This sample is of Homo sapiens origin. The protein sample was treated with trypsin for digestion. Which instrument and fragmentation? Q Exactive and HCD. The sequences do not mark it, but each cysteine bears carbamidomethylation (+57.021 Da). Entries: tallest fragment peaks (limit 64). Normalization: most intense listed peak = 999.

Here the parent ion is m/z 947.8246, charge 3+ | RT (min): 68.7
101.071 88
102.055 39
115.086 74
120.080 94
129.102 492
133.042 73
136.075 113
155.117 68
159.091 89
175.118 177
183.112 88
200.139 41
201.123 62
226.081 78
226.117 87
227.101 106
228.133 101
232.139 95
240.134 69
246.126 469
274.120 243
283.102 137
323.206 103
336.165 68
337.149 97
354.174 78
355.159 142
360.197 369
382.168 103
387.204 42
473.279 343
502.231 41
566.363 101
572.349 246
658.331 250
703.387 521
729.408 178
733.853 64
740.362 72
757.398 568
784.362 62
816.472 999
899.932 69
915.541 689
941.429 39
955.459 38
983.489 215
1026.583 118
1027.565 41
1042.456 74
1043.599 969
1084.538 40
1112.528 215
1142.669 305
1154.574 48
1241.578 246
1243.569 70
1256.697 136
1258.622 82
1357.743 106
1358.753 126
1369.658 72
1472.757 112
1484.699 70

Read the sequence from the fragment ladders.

The precursor at m/z 947.8246, charge 3+, has a neutral mass of 2840.452 Da.

Here is the y series, read from the C-terminus and starting from water plus a proton (19.018):
y1 175.118: +156.100 = R
y2 232.139: +57.021 = G
y? 360.197: +128.058 = a gap (could be Q, or A + G, in either order)
y? 473.279: +113.082 = L/I
y? 572.349: +99.070 = V
y? 703.387: +131.038 = M
y? 816.472: +113.085 = L/I
y? 915.541: +99.069 = V
y? 1043.599: +128.058 = Q
y? 1142.669: +99.070 = V
y? 1256.697: +114.028 = N
y? 1357.743: +101.046 = T
From the end of the y ladder to the whole peptide (MH+): 1483.72 = a gap of unknown composition

b series read N-terminus first; origin at a proton (1.007):
b2 274.120: +273.113 = a gap (could be C(+57.02) + L/I, or S + W, in either order)
b3 387.204: +113.084 = L/I
b4 502.231: +115.027 = D
b5 658.331: +156.100 = R
b6 757.398: +99.067 = V
b8 983.489: +226.091 = a gap (could be E + P, in either order)
b9 1112.528: +129.039 = E
b10 1241.578: +129.050 = E
b11 1369.658: +128.080 = K
b12 1484.699: +115.041 = D

What the steps support is [273.113 Da]LDRV[226.091 Da]EEKDTNVQVLMVL[128.058 Da]GR; they leave the rest open. I and L are not distinguished.

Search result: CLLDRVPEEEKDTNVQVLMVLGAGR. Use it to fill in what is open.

- C[Carbamidomethyl]L: calculated 273.115, observed 273.113
- PE: calculated 226.095, observed 226.091
- GA: calculated 128.059, observed 128.058
Peptide mass: 2840.452 Da (calculated).

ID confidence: secure, 99%
Peak identities:
175.118,y1
232.139,y2
360.197,y4
473.279,y5
572.349,y6
703.387,y7
816.472,y8
915.541,y9
1043.599,y10
1142.669,y11
1256.697,y12
1357.743,y13
274.120,b2
387.204,b3
502.231,b4
658.331,b5
757.398,b6
983.489,b8
1112.528,b9
1241.578,b10
1369.658,b11
1484.699,b12
899.932,b15++
733.853,b12-H2O++
784.362,b13-H2O++
133.042,a1
246.126,a2
729.408,a6
1084.538,a9
200.139,internal VQ-CO
227.101,internal PE
228.133,internal VQ
101.071,Imm-Q
102.055,Imm-E
1358.753,y13 isotope